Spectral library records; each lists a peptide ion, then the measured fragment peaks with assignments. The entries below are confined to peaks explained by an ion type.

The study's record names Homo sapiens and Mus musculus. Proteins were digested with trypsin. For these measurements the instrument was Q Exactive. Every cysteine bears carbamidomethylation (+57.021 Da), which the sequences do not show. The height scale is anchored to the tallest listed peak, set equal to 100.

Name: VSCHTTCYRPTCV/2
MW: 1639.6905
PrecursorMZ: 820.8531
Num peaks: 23
133.042 34 imm C(cam)
136.075 10 imm Y
239.112 11 int HT
278.114 17 y2
298.095 19 int CH
329.124 20 b3-H2O
476.215 28 y4
484.193 28 b4
567.231 18 b5-H2O
638.777 32 y10-H2O^2
647.782 68 y10^2
668.279 14 b6-H2O
718.797 12 y11-H2O^2
727.797 53 y11^2
762.309 47 b12^2
771.314 58 y12^2
795.377 26 y6
811.844 84 parent-H2O^2
955.413 38 y7
1056.453 97 y8
1157.504 100 y9
1165.475 15 b9
1294.563 39 y10
Match probability: 0.99

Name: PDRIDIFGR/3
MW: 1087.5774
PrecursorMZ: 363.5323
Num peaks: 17
86.097 48 imm L/I
112.087 5 imm R-NH3
120.080 36 imm F
158.092 6 y1-NH3
175.118 12 y1
185.096 7 b3^2
215.113 6 y2-NH3
232.139 26 y2
299.152 58 b5^2
379.207 50 y3
438.754 22 y7^2
492.290 20 y4
496.267 100 y8^2
500.243 20 int DRID
597.297 27 b5
607.316 7 y5
720.405 6 y6
Match probability: 0.99